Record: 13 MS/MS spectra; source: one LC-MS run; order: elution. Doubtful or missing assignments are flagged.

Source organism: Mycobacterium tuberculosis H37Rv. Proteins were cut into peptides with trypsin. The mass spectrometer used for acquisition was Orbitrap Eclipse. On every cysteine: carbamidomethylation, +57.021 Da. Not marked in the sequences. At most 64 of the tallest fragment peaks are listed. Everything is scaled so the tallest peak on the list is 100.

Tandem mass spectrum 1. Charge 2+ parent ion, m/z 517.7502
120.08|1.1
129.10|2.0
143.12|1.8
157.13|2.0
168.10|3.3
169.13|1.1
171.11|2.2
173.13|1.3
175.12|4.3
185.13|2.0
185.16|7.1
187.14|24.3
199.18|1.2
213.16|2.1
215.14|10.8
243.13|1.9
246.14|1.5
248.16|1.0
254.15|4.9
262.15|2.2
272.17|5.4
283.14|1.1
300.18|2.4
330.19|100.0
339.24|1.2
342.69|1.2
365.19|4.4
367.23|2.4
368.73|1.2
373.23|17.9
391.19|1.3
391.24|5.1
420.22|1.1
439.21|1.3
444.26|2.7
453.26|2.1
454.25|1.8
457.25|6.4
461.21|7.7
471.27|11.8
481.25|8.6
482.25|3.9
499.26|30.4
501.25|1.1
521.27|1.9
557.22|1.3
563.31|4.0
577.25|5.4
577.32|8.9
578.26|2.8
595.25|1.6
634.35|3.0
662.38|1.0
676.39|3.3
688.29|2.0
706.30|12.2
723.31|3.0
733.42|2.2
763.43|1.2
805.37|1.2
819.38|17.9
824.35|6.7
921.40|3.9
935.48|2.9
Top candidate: IPTQDDW[Trp->Kynurenin]R, probability 40%; else something unlisted, probability 60%
Neutral mass: 1033.486 Da
Annotated peaks:
y1: 175.12
y2: 365.19
y7++: 461.21
y4: 595.25
y5: 723.31
y6: 824.35
y7: 921.40

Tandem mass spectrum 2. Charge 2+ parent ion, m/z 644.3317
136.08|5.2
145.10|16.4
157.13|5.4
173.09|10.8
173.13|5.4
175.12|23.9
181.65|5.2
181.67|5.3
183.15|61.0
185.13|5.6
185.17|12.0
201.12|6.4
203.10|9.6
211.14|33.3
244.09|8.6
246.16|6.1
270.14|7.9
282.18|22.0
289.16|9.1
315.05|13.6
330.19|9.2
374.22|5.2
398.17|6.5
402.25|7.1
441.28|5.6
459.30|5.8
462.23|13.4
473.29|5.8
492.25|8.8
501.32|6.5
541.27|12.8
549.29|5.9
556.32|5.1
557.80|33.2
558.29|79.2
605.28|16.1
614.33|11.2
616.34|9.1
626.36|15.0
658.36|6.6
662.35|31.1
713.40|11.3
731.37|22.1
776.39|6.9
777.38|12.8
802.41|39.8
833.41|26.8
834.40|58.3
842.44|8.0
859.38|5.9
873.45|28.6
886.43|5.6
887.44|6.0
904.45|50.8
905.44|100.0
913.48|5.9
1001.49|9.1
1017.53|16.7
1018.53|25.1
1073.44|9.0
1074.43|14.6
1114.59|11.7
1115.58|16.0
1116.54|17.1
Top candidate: TAPLAGN[Deamidated]SIATDR, probability 98%
Mods: deamidation on N7; Intensity explained: 41%; Source protein: Oligoribonuclease (orn, P9WIU1); Neutral mass: 1286.649 Da; Order taken from the database: T1-A2, S8-I9, A10-D12
Annotated peaks:
a2: 145.10
b2: 173.09
y1: 175.12
internal AGN[Deamidated]: 244.09
b3: 270.14
internal APL: 282.18
y4: 462.23
y11-H2O++: 549.29
y11++: 558.29
y6: 662.35
y7: 777.38
y8: 834.40
y9-H2O: 887.44
y9: 905.44
y10-NH3: 1001.49
y10: 1018.53
y11: 1115.58

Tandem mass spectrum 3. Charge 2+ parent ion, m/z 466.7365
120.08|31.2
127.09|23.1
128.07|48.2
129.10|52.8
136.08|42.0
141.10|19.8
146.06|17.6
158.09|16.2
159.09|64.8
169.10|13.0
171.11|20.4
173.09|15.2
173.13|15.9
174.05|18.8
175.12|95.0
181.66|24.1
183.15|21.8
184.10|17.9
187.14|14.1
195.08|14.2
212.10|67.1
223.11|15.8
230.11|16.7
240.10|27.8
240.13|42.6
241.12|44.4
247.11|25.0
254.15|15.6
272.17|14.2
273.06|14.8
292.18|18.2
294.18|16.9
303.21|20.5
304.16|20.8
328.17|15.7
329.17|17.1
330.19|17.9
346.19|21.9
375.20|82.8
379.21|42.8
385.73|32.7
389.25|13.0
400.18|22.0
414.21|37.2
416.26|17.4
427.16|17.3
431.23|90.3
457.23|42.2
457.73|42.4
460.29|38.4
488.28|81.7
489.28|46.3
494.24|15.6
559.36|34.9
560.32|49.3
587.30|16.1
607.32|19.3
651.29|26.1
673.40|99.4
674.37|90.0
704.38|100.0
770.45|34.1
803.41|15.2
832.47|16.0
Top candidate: QEWLAER picked at isotope +1, probability 99%
Mods: none; Intensity explained: 29%; Source protein: HTH-type transcriptional regulator Rv0880 (Rv0880, P9WMF1); Neutral mass: 931.458 Da (M+1 peak); Order taken from the database: none
Annotated peaks:
y1-NH3: 158.09
W immonium: 159.09
y1: 175.12
a2: 230.11
b2-H2O: 240.10
y2: 304.16
y5-NH3++: 329.17
y3: 375.20
b3-NH3: 427.16
parent-H2O++: 457.23
parent-H2O++ 13C: 457.73
y4: 488.28
y5: 674.37
y6: 803.41

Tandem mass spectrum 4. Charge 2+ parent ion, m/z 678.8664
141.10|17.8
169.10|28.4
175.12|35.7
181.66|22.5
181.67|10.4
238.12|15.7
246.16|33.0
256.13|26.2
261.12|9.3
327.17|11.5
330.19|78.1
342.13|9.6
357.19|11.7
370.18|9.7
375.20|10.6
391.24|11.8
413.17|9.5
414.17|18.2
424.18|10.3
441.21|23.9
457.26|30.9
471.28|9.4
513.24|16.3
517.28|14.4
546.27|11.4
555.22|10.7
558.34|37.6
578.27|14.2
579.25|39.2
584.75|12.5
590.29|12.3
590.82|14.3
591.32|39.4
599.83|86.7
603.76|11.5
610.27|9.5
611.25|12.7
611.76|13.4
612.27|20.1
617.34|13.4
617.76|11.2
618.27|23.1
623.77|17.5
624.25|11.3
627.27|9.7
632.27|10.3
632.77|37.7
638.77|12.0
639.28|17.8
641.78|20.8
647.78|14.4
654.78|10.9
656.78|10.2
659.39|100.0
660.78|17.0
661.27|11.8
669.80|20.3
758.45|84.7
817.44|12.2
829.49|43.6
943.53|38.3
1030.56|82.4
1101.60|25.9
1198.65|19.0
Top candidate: ASPASNAVTGNVIR, probability 99%
Mods: none; Intensity explained: 50%; Source protein: 3-oxoacyl-[acyl-carrier-protein] reductase [NADH] (fabG4, I6Y778); Neutral mass: 1355.718 Da; Specificity: one end was not made by the enzyme; Order taken from the database: A1-S2, G10-I13
Annotated peaks:
internal PA-CO: 141.10
internal PA: 169.10
y1: 175.12
b3-H2O: 238.12
b3: 256.13
b4: 327.17
internal PASN: 370.18
internal PASNA: 441.21
y5: 558.34
y12-H2O++: 590.82
y12-NH3++: 591.32
y12++: 599.83
y6: 659.39
y7: 758.45
y8: 829.49
y9: 943.53
y10: 1030.56
y11: 1101.60
y12: 1198.65

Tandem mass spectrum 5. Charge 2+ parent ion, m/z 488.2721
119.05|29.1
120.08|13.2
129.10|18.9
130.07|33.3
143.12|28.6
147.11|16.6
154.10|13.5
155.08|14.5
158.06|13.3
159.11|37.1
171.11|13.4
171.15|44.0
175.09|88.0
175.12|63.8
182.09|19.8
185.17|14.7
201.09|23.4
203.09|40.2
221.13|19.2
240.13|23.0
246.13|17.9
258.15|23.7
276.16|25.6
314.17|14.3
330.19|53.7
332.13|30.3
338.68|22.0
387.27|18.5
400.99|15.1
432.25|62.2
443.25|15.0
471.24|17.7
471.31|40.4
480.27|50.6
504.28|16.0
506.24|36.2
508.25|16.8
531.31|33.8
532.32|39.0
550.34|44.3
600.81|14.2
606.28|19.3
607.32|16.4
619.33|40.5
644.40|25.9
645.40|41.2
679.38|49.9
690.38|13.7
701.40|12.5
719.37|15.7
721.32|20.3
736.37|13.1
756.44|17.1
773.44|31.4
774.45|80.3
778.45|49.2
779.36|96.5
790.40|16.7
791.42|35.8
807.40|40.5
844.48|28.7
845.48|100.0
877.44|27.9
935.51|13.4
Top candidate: EALEIMLR picked at isotope +1, probability 95%
Mods: none; Intensity explained: 17%; Source protein: Possible monooxygenase (Rv1936, P95278); Neutral mass: 974.530 Da (M+1 peak); Order taken from the database: I5-L7
Annotated peaks:
y1: 175.12
b2: 201.09
b3: 314.17
y4: 532.32
y6-H2O: 756.44
y6: 774.45
y7: 845.48

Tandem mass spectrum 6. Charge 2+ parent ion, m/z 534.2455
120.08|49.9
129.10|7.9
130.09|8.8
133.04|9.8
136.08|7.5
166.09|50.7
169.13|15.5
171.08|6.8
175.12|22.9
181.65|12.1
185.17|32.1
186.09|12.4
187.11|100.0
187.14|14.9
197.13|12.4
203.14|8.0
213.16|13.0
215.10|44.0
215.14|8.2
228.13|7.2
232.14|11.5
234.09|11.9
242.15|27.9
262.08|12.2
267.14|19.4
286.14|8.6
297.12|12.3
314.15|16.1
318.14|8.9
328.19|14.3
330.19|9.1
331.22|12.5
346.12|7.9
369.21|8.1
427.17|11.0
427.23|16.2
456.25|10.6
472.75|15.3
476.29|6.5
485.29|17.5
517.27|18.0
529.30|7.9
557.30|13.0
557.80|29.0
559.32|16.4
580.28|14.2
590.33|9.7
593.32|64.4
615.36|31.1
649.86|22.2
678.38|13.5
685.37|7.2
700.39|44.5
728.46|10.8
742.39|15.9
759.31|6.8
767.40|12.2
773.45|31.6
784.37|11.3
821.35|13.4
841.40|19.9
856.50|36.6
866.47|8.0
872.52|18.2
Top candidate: DVLQGQCTF, probability 99%
Mods: only the fixed ones; Intensity explained: 30%; Source protein: Acetolactate synthase large subunit IlvB1 (ilvB1, P9WG41); Neutral mass: 1066.476 Da; Specificity: one end was not made by the enzyme; Order taken from the database: D1-V2, G5-Q6
Annotated peaks:
F immonium: 120.08
C(cam) immonium: 133.04
y1: 166.09
a2: 187.11
b2: 215.10
y2: 267.14
internal QGQ: 314.15
b3: 328.19
internal GQC: 346.12
y3: 427.17
internal LQGQ: 427.23
b4: 456.25

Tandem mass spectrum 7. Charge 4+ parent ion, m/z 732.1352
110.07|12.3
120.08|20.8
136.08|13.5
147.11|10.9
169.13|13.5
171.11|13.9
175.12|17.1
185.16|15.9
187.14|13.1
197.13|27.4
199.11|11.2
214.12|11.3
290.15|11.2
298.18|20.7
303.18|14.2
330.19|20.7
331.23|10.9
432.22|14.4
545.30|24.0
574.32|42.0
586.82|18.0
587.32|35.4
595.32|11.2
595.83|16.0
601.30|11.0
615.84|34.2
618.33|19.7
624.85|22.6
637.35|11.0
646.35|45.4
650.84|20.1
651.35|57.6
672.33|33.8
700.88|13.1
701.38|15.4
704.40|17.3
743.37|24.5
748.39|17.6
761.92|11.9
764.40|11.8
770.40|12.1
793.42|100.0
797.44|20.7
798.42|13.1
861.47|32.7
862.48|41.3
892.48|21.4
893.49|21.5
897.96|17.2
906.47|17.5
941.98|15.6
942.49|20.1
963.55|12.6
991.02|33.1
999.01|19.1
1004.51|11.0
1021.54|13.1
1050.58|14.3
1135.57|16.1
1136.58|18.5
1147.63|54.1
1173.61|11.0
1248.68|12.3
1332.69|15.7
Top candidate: IGANYVPTLNAW[Dioxidation]ADALQAHKDEAIALK, probability 40%; else something unlisted, probability 60%
Neutral mass: 2924.512 Da
Annotated peaks:
H immonium: 110.07
Y immonium: 136.08
y1: 147.11
b2: 171.11
y3: 331.23
b6-NH3: 601.30
b6: 618.33
y13++: 704.40
y14++: 761.92
y15++: 797.44
y16++: 906.47
y17++: 941.98
y17++ 13C: 942.49
y18++: 999.01

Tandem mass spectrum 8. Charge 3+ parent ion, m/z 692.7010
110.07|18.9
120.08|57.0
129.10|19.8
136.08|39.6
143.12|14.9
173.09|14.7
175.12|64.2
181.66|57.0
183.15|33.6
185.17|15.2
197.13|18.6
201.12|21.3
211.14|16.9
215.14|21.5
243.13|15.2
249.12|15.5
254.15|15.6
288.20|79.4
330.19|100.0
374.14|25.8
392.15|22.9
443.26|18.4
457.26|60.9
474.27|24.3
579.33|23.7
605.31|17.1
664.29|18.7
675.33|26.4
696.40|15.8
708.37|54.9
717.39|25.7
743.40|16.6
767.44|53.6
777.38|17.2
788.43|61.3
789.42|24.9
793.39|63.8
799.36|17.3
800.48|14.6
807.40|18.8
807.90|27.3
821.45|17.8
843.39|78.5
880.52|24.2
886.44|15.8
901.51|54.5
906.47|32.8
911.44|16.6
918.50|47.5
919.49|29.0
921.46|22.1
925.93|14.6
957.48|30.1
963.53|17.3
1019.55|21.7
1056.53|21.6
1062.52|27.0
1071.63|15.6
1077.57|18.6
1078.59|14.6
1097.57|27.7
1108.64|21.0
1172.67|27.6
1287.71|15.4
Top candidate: FPTAPVSADAVLLTSMGIER picked at isotope +1, probability 90%
Mods: none; Intensity explained: 18%; Source protein: Acetyltransferase (Rv3916c, O53594); Neutral mass: 2075.081 Da (M+1 peak); Order taken from the database: F1-D9, T14-S15, G17-E19
Annotated peaks:
F immonium: 120.08
y1: 175.12
y4: 474.27
y5: 605.31
y7: 793.39
b9: 886.44
y8: 906.47
b10: 957.48
y9: 1019.55
b11: 1056.53

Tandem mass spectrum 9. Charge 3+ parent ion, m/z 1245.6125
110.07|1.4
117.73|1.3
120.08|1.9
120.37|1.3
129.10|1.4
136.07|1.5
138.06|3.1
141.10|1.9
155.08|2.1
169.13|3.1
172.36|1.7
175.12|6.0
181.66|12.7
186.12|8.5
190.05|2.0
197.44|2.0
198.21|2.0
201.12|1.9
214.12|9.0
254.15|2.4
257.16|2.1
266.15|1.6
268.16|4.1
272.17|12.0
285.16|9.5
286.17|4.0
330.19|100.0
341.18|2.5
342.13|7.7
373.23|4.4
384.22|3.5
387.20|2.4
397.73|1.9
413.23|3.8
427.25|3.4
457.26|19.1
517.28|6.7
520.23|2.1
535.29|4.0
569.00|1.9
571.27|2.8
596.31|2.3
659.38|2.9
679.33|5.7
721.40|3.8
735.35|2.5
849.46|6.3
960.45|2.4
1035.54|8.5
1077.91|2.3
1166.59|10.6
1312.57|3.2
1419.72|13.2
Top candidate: NVAVTGATPVAVTNCLNFGSPEDPGVMWQFTQAVR picked at isotope +1, probability 90%
Mods: only the fixed ones; Intensity explained: 31%; Source protein: Phosphoribosylformylglycinamidine synthase subunit PurL (purL, P9WHL7); Neutral mass: 3733.816 Da (M+1 peak); Order taken from the database: N1-V2, T5-D23, P24-V26, F30-V34
Annotated peaks:
F immonium: 120.08
y1: 175.12
a2: 186.12
b2: 214.12
internal PGV: 254.15
a3: 257.16
internal PVA: 268.16
b3: 285.16
internal PED: 342.13
b4: 384.22
internal PGVMW: 571.27
b7-NH3: 596.31
y6: 721.40
y7: 849.46
y8: 1035.54
y9: 1166.59
y12: 1419.72

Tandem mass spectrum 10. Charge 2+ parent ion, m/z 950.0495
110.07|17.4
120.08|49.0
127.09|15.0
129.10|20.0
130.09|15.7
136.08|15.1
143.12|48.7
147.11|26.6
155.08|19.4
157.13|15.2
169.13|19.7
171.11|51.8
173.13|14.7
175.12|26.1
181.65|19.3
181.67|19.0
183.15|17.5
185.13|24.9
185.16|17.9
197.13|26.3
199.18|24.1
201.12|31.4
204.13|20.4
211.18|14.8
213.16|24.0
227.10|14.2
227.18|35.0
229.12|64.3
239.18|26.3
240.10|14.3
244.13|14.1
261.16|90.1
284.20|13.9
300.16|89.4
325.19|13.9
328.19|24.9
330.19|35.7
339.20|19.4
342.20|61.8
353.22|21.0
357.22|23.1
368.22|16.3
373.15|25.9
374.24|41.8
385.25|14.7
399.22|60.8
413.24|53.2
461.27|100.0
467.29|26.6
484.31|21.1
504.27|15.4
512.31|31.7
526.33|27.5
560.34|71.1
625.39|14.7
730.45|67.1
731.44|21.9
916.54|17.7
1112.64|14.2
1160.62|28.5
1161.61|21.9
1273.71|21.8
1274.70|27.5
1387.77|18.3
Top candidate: VALDLLLDESVGIVSLGGK picked at isotope +1, probability 99%
Mods: none; Intensity explained: 53%; Source protein: Protein PhoH2 (phoH2, O53443); Neutral mass: 1898.084 Da (M+1 peak); Order taken from the database: V1-A2, D8-E9, S10-V11, G12-I13
Annotated peaks:
y1-H2O: 129.10
y1-NH3: 130.09
a2: 143.12
y1: 147.11
b2: 171.11
y2: 204.13
y3-NH3: 244.13
y3: 261.16
b3: 284.20
internal ALD: 300.16
internal LDL: 342.20
y4-NH3: 357.22
y4: 374.24
b4: 399.22
internal ALDL: 413.24
y5: 461.27
b5: 512.31
y6: 560.34
b6: 625.39
y8: 730.45
y10: 916.54
y12: 1160.62
y13: 1273.71
y13 13C: 1274.70

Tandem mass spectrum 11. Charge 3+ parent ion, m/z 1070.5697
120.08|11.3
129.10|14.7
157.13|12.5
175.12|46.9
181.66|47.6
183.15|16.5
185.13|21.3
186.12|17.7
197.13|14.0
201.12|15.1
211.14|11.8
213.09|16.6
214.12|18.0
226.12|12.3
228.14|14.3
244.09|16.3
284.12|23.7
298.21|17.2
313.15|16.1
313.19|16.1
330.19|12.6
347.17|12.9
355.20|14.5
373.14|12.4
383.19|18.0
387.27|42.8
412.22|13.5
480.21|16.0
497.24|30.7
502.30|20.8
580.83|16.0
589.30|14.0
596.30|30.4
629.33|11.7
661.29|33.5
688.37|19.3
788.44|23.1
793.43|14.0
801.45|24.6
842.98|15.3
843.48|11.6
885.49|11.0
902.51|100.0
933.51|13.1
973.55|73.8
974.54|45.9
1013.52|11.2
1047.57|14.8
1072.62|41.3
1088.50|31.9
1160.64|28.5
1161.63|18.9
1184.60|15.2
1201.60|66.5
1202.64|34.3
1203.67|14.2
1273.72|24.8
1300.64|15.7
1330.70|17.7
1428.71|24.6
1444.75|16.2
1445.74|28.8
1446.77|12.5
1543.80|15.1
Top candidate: LALAGEFVPDAVNVGGGVVNEEVAPW[Trp->Kynurenin]LDLVR, probability 40%; else something unlisted, probability 60%
Neutral mass: 3208.687 Da
Annotated peaks:
F immonium: 120.08
a2: 157.13
y1: 175.12
b2: 185.13
internal VGG: 214.12
internal PDA: 284.12
b3: 298.21
internal VNV: 313.19
internal NEE: 373.14
internal VPDA: 383.19
y3: 387.27
internal PDAVN: 497.24
y4: 502.30
internal PDAVNV: 596.30
internal PW[Trp->Kynurenin]LDL: 629.33
y6-NH3: 788.44
b8: 801.45
y7-NH3: 885.49
y7: 902.51
y8: 973.55
b10: 1013.52
y9: 1072.62
y11: 1330.70
y12: 1444.75
y13: 1543.80

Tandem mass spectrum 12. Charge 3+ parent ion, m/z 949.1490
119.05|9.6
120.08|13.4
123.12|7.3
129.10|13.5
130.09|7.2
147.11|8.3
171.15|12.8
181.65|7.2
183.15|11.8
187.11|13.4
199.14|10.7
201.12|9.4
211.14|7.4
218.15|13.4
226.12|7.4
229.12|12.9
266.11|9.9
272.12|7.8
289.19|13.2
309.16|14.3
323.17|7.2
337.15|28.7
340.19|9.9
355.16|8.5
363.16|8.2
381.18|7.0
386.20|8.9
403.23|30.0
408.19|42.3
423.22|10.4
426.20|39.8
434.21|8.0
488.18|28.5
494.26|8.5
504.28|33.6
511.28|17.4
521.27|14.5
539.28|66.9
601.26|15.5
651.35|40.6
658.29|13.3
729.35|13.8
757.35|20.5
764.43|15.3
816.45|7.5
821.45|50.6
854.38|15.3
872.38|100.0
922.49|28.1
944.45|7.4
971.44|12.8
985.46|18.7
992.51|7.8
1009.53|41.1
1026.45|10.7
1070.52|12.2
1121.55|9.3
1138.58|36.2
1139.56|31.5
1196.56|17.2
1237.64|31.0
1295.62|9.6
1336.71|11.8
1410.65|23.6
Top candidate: EGPAALPW[Dioxidation]GDLGVDVVVESTGLFTNAAK, probability 85%; else something unlisted, probability 15%
Mods: dioxidation on W8; Intensity explained: 71%; Source protein: Glyceraldehyde-3-phosphate dehydrogenase (gap, P9WN83); Neutral mass: 2844.425 Da; Order taken from the database: E1-A4, P7-D10, L11-G12
Annotated peaks:
F immonium: 120.08
y1-H2O: 129.10
y1-NH3: 130.09
y1: 147.11
internal VV-CO: 171.15
internal LP-CO: 183.15
internal VV: 199.14
y2-NH3: 201.12
internal LP: 211.14
y2: 218.15
internal GPA: 226.12
internal DL: 229.12
b3-H2O: 266.11
internal GVD: 272.12
y3: 289.19
b4-H2O: 337.15
b4: 355.16
internal FTN: 363.16
y4-NH3: 386.20
y4: 403.23
b5-H2O: 408.19
b5: 426.20
internal FTNA: 434.21
internal PW[Dioxidation]GD: 488.18
y5: 504.28
a6: 511.28
b6-H2O: 521.27
b6: 539.28
internal PW[Dioxidation]GDL: 601.26
y6: 651.35
y7: 764.43
y8: 821.45
y9: 922.49
y10-NH3: 992.51
y10: 1009.53
b10: 1026.45
y11-NH3: 1121.55
y11: 1138.58
b12: 1196.56
y12: 1237.64
b13: 1295.62
y13: 1336.71
b14: 1410.65

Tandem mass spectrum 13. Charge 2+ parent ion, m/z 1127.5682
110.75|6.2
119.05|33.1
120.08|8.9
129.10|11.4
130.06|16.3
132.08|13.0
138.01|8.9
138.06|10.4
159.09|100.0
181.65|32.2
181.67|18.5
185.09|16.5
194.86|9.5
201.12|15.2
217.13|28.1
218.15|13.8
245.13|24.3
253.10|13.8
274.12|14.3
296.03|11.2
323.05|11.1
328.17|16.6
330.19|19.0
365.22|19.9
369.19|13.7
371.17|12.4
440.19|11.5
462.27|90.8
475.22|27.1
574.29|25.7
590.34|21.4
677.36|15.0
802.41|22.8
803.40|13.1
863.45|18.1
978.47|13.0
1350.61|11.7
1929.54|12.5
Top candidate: LSWTTPFTEVLDWSGAPFAK picked at isotope +1, probability 90%
Mods: none; Intensity explained: 57%; Source protein: Acetyl-coenzyme A synthetase (acsA, P9WQD1); Neutral mass: 2253.122 Da (M+1 peak); Order taken from the database: L1-S2, W3-L11, G15-A16, A19-K20
Annotated peaks:
F immonium: 120.08
y1-H2O: 129.10
W immonium: 159.09
b2: 201.12
internal PF-CO: 217.13
y2: 218.15
internal PF: 245.13
y3: 365.22
b3-H2O: 369.19
y4: 462.27
internal PFTE: 475.22
internal PFTEV: 574.29
y6: 590.34
y7: 677.36
y8: 863.45
y9: 978.47